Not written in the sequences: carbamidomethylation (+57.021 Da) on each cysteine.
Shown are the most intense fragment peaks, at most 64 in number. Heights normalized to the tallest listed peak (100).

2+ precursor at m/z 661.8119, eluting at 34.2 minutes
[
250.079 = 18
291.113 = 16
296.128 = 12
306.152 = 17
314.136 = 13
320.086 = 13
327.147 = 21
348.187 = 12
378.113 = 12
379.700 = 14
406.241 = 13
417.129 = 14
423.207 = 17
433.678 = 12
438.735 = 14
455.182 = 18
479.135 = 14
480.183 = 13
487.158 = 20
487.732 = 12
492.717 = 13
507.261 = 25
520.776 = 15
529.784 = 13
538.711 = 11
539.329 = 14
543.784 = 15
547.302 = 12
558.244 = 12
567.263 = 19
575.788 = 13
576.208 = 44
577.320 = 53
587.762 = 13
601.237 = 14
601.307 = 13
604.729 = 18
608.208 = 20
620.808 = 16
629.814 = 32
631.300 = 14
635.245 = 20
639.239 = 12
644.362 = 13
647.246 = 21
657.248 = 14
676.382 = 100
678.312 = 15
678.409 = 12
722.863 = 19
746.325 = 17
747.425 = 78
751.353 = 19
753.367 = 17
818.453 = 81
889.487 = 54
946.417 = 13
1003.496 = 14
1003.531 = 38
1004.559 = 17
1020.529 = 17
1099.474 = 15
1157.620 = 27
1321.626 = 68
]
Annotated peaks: 320.086 is b3, 487.158 is b6-H2O, 575.788 is y12 2+, 576.208 is b7, 577.320 is y5, 629.814 is prec-CH4SO 2+, 647.246 is b8, 676.382 is y6, 746.325 is b9, 747.425 is y7, 818.453 is y8, 889.487 is y9, 1003.531 is y11
Candidate: GDM[Oxidation]GGAAAVTGLMR (very high)
Precursor mass error: -2.0 ppm | Taxon: Brucella abortus | Measured neutral mass: 1321.609 Da

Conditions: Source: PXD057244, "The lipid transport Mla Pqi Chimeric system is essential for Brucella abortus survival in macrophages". Taxon: Brucella abortus. Conditions of this sample: material: cell lysate; extract: Strep-tag affinity pull-down of MpcA (MagStrep XT beads). The digest was prepared with trypsin. These spectra were measured on timsTOF Pro.